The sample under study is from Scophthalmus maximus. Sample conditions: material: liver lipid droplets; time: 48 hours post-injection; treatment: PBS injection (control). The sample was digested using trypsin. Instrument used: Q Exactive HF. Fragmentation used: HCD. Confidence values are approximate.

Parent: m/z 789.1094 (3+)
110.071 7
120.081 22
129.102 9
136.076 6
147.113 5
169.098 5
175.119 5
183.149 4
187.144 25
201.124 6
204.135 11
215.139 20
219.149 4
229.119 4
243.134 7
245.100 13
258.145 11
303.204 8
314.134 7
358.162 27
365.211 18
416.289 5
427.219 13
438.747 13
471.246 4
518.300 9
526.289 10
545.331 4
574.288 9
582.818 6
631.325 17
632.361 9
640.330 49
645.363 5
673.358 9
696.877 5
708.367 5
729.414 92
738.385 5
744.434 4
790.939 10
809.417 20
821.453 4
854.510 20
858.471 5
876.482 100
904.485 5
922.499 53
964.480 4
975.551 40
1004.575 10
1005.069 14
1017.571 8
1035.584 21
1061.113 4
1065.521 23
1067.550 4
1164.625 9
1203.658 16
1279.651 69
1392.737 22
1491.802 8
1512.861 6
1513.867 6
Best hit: PM[+15.9949]LPVGNKPLVWYPLNLLER (confidence 75%)
Observed mass: 2364.306 Da
Interpreted peaks: 175.119 [y1], 854.510 [y7], 1017.571 [y8], 1203.658 [y9], 1512.861 [y12], 1004.575 [y17(2+)], 1061.113 [y18(2+)], 245.100 [b2], 136.076 [immonium Y], 1005.069 [y17(2+)+i], 1513.867 [y12+i]